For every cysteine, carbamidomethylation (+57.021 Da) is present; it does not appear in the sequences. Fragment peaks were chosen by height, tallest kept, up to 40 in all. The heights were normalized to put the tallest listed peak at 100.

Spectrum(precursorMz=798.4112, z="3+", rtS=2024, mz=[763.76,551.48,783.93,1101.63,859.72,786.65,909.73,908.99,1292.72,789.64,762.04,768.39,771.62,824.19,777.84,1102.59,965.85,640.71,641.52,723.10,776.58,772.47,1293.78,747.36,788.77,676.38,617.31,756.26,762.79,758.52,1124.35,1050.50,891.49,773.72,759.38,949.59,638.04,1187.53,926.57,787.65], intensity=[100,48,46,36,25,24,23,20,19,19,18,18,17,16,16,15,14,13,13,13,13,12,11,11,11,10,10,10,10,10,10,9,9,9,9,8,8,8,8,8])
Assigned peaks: 891.49 y8; 1101.63 y10; 551.48 y10^2; 723.10 y13^2; 758.52 y14^2; 824.19 y15^2; 859.72 y16^2; 908.99 y17^2; 965.85 y18^2; 676.38 b7; 747.36 b8; 949.59 b10; 1292.72 b13; 1124.35 b22^2; 1102.59 y10 M+1; 1293.78 b13 M+1
First choice: GGFTTLVAMANTKPIMDNAEALK [90%]
Mods: none
Chemical formula: C104H173N27O33S2
Monoisotopic mass: 2392.2131 Da
Error: -0.5 ppm
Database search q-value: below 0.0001
Neutral mass: 2392.212 Da
Residues the ladder does not order: G1-T5, N11-K13, P14-I15, M16-L22

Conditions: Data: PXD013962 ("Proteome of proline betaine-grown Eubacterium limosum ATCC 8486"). The material is from Eubacterium limosum. Sample conditions: strain: ATCC 8486; material: cells; medium: defined medium with 50 mM proline betaine; treatment: growth substrate proline betaine. The protease used was trypsin. Recorded on Orbitrap Fusion. Fragment m/z values are accurate only to about 0.5.